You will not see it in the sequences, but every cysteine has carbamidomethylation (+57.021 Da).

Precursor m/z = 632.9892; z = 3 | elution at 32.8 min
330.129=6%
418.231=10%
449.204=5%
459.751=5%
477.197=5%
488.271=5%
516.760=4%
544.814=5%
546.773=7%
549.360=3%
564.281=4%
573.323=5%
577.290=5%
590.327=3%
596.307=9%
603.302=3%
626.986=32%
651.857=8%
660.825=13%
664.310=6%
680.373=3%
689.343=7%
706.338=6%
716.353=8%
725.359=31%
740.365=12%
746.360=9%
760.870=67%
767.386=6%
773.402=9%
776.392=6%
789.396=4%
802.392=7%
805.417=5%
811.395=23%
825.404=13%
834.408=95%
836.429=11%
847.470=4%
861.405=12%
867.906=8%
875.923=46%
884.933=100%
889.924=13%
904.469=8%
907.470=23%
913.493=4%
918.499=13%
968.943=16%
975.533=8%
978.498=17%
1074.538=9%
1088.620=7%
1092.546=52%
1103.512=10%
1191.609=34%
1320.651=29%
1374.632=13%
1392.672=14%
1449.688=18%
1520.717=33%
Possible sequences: {"KTFAEEVNAAFRDAAEK": "99%"}
Mods: none
Formula: C83H129N23O28
Theoretical neutral mass: 1895.9377 Da
Error: +4.2 ppm
Explained intensity: 77%
Observed mass: 1895.946 Da
Order taken from the database: F11-D13
Ions assigned: 330.129 -> int(AEE), 418.231 -> y4, 449.204 -> int(TFAE), 477.197 -> int(FAEE), 546.773 -> y10^2, 577.290 -> b5, 596.307 -> y11^2, 626.986 -> p-18^3, 660.825 -> y12^2, 706.338 -> b6, 716.353 -> y13-18^2, 725.359 -> y13^2, 740.365 -> b13^2, 760.870 -> y14^2, 767.386 -> b14-17^2, 802.392 -> b15-18^2, 805.417 -> b7, 811.395 -> b15^2, 825.404 -> y15-18^2, 834.408 -> y15^2, 836.429 -> y7, 875.923 -> b16^2, 884.933 -> y16^2, 907.470 -> y8, 978.498 -> y9, 1074.538 -> y10-18, 1092.546 -> y10, 1191.609 -> y11, 1320.651 -> y12, 1449.688 -> y13, 1520.717 -> y14

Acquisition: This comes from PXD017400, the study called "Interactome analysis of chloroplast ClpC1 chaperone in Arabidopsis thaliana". Taxonomy: Arabidopsis thaliana. Protein cleavage by trypsin. Measured on Q Exactive.